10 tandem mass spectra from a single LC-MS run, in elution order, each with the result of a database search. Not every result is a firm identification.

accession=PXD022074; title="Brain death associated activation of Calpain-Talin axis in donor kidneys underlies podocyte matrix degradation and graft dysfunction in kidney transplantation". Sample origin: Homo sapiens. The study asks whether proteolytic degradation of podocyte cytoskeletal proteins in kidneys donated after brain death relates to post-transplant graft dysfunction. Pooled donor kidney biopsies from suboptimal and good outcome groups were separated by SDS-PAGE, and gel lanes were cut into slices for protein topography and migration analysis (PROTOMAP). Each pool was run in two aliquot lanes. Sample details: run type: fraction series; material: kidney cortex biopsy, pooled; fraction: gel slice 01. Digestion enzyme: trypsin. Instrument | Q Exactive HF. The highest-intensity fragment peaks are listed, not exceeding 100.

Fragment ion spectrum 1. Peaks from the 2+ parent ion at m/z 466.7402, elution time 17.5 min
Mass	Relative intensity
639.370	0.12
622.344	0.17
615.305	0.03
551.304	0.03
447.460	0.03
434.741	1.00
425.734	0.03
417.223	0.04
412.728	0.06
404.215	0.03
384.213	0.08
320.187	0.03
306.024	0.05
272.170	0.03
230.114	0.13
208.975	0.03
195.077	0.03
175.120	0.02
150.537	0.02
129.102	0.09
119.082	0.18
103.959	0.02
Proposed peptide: TQAGM(ox)RPR
Estimated confidence: 90%
PTMs: oxidation on M5
Calculated monoisotopic mass: 931.4658 Da
Mass error: +0.1 ppm
Measured neutral mass: 931.466 Da
Order taken from the database: T1-Q2, A3-R6
Peak annotations:
175.12 y1
230.11 b2
272.17 y2
434.74 parent-CH4SO^2
615.31 y5-NH3
639.37 y6-CH4SO

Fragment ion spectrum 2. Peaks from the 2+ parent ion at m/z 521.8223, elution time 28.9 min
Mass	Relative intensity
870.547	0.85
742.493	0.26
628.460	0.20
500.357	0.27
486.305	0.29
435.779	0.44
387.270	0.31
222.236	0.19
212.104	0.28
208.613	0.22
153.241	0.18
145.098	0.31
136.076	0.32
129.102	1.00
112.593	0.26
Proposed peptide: ATGANKIVLR
Estimated confidence: 99%
PTMs: none
Calculated monoisotopic mass: 1041.6295 Da
Mass error: +0.5 ppm
Measured neutral mass: 1041.630 Da
Order taken from the database: G3-A4, V8-R10
Peak annotations:
145.10 a2
212.10 b3-H2O
387.27 y3
435.78 y8^2
486.31 y9^2
500.36 y4
628.46 y5
742.49 y6
870.55 y8

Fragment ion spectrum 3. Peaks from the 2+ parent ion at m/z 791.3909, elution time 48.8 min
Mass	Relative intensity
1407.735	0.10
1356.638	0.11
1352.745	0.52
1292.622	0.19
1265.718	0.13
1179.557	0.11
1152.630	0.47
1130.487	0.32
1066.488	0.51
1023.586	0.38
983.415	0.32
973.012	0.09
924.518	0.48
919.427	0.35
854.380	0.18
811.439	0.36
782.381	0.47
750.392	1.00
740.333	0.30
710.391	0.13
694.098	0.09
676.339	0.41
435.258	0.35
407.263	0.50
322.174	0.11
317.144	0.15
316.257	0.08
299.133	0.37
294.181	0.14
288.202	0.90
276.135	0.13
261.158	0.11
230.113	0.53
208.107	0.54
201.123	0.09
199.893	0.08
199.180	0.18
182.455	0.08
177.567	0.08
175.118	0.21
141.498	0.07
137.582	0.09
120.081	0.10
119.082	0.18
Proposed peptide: QPIIFENPM(ox)YSAR
Estimated confidence: 99%
PTMs: oxidation on M9
Calculated monoisotopic mass: 1580.7657 Da
Mass error: +1.0 ppm
Measured neutral mass: 1580.767 Da
Order taken from the database: Q1-P2, P8-A12
Peak annotations:
120.08 Imm-F
175.12 y1
208.11 b2-H2O
322.17 b3-NH3
435.26 b4-NH3
676.34 y6-CH4SO
710.39 b6-H2O
740.33 y6
782.38 parent-H2O^2
854.38 y7
983.42 y8
1066.49 y9-CH4SO
1130.49 y9
1356.64 y11
Another precursor seems to contribute: TQSIEVLTLHGDIR/2 at m/z 791.43, with b2 230.11, y2 288.20, b3 317.14, y7 811.44, y8 924.52, y9 1023.59, y10 1152.63, y11 1265.72, y12 1352.75, b13 1407.74

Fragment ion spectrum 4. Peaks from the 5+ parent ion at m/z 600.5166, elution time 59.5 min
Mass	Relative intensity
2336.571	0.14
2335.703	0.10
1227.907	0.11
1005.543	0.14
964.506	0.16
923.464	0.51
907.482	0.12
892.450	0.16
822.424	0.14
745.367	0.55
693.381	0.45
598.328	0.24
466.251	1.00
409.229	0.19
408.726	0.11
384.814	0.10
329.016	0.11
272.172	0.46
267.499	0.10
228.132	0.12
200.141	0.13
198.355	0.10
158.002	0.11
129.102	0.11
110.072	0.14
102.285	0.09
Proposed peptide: VNRIDM(ox)VNLDGSYRVTLITENLGHPR
Estimated confidence: 90%
PTMs: oxidation on M6
Calculated monoisotopic mass: 2997.5454 Da
Mass error: +0.4 ppm
Measured neutral mass: 2997.547 Da
Order taken from the database: V1-D5, V7-L9, D10-I18, N21-L22, P25-R26
Peak annotations:
110.07 Imm-H
200.14 int. NL-CO
228.13 int. NL
272.17 y2
409.23 y3
466.25 y4
598.33 b5
693.38 y6
745.37 b6
822.42 y7
923.46 y8
964.51 y17^2

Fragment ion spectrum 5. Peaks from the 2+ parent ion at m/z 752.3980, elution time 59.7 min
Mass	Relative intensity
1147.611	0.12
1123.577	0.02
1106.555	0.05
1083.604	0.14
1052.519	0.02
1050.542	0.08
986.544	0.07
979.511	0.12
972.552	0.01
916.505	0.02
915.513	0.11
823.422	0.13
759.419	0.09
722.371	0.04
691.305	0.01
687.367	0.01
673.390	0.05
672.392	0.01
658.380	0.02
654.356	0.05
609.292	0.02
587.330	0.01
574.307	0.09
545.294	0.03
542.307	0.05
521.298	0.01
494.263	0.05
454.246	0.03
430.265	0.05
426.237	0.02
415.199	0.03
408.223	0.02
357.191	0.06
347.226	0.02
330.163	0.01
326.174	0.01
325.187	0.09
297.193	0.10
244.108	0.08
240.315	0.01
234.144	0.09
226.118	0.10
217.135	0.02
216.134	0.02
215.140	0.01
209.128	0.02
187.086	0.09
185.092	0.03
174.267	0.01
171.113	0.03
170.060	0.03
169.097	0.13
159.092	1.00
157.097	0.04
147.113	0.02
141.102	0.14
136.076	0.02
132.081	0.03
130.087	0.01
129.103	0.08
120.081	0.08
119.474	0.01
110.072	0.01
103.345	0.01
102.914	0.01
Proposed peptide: LGWPAGVTLDM(ox)ISK
Estimated confidence: 99%
PTMs: oxidation on M11
Calculated monoisotopic mass: 1502.7803 Da
Mass error: +0.8 ppm
Measured neutral mass: 1502.781 Da
Order taken from the database: L1-G2, G6-V7
Peak annotations:
129.10 y1-H2O
130.09 y1-NH3
141.10 int. PA-CO
147.11 y1
157.10 int. GV
159.09 Imm-W
169.10 int. PA
171.11 b2
215.14 int. TL
216.13 y2-H2O
226.12 int. PAG
234.14 y2
244.11 int. GW
325.19 int. PAGV
330.16 int. TLD
347.23 y3
357.19 b3
426.24 int. PAGVT
430.27 y4-CH4SO
454.25 b4
494.26 y4
542.31 y11-CH4SO^2
545.29 y5-CH4SO
574.31 y11^2
609.29 y5
658.38 y6-CH4SO
722.37 y6
759.42 y7-CH4SO
823.42 y7
915.51 y9-CH4SO
979.51 y9
986.54 y10-CH4SO
1050.54 y10
1083.60 y11-CH4SO
1147.61 y11

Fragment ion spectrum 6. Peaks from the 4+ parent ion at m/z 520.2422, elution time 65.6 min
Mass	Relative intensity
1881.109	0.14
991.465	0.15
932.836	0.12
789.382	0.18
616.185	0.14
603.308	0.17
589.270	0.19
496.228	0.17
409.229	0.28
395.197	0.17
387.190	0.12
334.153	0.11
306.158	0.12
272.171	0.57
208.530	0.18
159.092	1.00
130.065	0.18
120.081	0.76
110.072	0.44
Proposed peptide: M(ox)NEHLLFWSDWGHHPR
Estimated confidence: 90%
PTMs: oxidation on M1
Calculated monoisotopic mass: 2076.9377 Da
Mass error: +1.0 ppm
Measured neutral mass: 2076.940 Da
Order taken from the database: M1-F7, S9-D10, G12-H13, P15-R16
Peak annotations:
110.07 Imm-H
120.08 Imm-F
159.09 Imm-W
272.17 y2
306.16 int. FW-CO
334.15 int. FW
395.20 y6^2
409.23 y3
496.23 y8^2
589.27 y9^2
603.31 y5
789.38 y6

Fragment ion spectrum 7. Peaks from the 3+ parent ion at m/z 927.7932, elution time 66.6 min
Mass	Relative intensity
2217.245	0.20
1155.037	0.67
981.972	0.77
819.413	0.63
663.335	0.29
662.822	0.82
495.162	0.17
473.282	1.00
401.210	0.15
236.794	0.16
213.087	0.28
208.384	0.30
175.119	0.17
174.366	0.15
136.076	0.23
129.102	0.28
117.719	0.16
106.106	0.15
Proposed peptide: RVYWVDSRFDYIETVTYDGIQR
Estimated confidence: 60%
Measured neutral mass: 2780.358 Da
Peak annotations:
136.08 Imm-Y
175.12 y1
401.21 b6-H2O^2
473.28 y4
662.82 b10^2
819.41 b6
981.97 y16^2
1155.04 b18^2

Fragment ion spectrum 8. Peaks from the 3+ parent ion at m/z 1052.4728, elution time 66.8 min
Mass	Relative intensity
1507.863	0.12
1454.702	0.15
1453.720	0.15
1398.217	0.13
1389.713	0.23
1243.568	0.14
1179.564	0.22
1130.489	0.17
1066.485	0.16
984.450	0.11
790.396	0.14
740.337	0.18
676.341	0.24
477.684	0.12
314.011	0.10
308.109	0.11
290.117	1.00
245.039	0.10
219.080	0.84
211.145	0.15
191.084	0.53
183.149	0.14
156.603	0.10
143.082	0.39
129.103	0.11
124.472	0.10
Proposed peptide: SMAMSEDFVMEMGKQPIIFENPM(ox)YSAR
Estimated confidence: 60%
Measured neutral mass: 3154.397 Da
Peak annotations:
183.15 int. PI-CO
191.08 a2
211.15 int. PI
219.08 b2
290.12 b3
676.34 y6-CH4SO
740.34 y6
1130.49 y9
1243.57 y10
1389.71 y12-CH4SO
1453.72 y12

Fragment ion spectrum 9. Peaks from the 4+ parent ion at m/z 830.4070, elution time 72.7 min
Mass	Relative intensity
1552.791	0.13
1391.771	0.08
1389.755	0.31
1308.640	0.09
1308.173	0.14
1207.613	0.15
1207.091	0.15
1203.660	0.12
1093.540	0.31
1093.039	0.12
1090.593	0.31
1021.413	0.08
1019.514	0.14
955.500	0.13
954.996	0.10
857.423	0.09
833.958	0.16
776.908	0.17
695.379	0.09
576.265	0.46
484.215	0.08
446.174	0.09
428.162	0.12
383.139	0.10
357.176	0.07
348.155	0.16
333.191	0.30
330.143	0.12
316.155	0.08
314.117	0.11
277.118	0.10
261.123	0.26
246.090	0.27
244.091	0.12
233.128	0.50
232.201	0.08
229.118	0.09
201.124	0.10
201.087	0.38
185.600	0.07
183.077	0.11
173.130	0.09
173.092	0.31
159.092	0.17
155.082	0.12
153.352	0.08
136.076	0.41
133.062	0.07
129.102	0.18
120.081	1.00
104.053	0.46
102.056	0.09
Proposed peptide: EAMNPYSLDIFEDQLYWISKEKGEVWK
Estimated confidence: 90%
PTMs: none
Calculated monoisotopic mass: 3317.5955 Da
Mass error: +1.0 ppm
Measured neutral mass: 3317.599 Da
Order taken from the database: E1-A2, M3-N4, P5-L8, D13-L15, S19-V25, W26-K27
Peak annotations:
102.06 a1
104.05 Imm-M
120.08 Imm-F
129.10 y1-H2O
136.08 Imm-Y
159.09 Imm-W
173.09 a2
183.08 b2-H2O
201.09 b2
201.12 int. SL
229.12 int. LD
233.13 int. PY-CO
244.09 int. DQ
246.09 int. MN
261.12 int. PY
277.12 int. FE
314.12 b3-H2O
330.14 int. PYS-H2O
333.19 y2
348.16 int. PYS
357.18 int. DQL
428.16 b4-H2O
446.17 b4
576.27 int. PYSLD
695.38 y11^2
776.91 y12^2
955.00 y15^2
955.50 y15^2 13C
1019.51 y16^2
1021.41 b9
1090.59 y9
1093.04 y17^2
1093.54 y17^2 13C
1203.66 y10
1207.09 y19^2
1389.76 y11
1552.79 y12

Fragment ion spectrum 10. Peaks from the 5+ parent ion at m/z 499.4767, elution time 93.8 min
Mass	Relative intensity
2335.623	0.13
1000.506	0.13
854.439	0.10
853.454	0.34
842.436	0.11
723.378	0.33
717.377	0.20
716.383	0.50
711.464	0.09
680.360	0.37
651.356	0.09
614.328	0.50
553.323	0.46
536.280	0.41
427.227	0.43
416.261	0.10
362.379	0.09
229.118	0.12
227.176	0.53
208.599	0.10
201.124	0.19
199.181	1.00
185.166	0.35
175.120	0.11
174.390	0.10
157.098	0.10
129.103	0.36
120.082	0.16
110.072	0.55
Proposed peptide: ILVESQNRGVAVGVAFHYHLQR
Estimated confidence: 99%
PTMs: none
Calculated monoisotopic mass: 2492.3401 Da
Mass error: +2.8 ppm
Measured neutral mass: 2492.347 Da
Order taken from the database: Q6-V12, G13-V14, L20-Q21
Peak annotations:
110.07 Imm-H
120.08 Imm-F
129.10 int. GV-CO
157.10 int. GV
175.12 y1
199.18 a2
201.12 int. VE-CO
227.18 b2
229.12 int. VE
416.26 y3
427.23 y6^2
536.28 y8^2
553.32 y4
614.33 y10^2
651.36 y17^3
680.36 y18^3
716.38 y5
723.38 y19^3
853.45 y6
1000.51 y7